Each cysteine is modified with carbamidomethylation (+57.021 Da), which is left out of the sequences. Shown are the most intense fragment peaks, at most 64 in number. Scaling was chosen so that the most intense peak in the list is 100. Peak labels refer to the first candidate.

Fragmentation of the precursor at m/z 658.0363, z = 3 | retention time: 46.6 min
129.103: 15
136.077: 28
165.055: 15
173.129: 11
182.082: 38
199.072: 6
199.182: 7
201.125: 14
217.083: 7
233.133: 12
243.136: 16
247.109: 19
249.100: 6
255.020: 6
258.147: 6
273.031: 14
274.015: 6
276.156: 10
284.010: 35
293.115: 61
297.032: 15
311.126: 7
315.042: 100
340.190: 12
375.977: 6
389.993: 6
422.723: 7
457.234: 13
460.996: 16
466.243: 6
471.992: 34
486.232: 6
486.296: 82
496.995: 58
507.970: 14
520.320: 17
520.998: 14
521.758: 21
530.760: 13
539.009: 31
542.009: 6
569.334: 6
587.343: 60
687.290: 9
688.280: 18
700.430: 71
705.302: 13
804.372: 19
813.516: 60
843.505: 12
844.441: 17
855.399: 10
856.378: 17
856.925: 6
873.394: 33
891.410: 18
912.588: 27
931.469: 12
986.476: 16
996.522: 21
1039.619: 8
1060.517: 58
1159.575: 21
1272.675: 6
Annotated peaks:
- 276.156: y2
- 486.296: y4
- 587.343: y5
- 700.430: y6
- 813.516: y7
- 912.588: y8
- 844.441: b7
- 422.723: b7^2
- 931.469: b8
- 466.243: b8^2
- 1060.517: b9
- 530.760: b9^2
- 1159.575: b10
- 1272.675: b11
- 129.103: y1-H2O
- 258.147: y2-H2O
- 569.334: y5-H2O
- 457.234: b8-H2O^2
- 996.522: b9-CH4SO
- 521.758: b9-H2O^2
- 340.190: internal PLE
Proposed sequence: IRM[Oxidation]IENASEVLITPLEK
Estimated confidence: 0.99
Competing matches: none
Modified residues: oxidation on M3
Elemental formula: C86H150N22O28S
Monoisotopic mass: 1971.0711 Da
Cleavages seen: 8 of 16
Protein's organism: Homo sapiens
Precursor neutral mass: 1971.087 Da
Order not shown by the fragments: I1-A7, P14-L15, E16-K17

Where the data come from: Taxon: Homo sapiens. Digestion enzyme: trypsin. Fragmentation = HCD.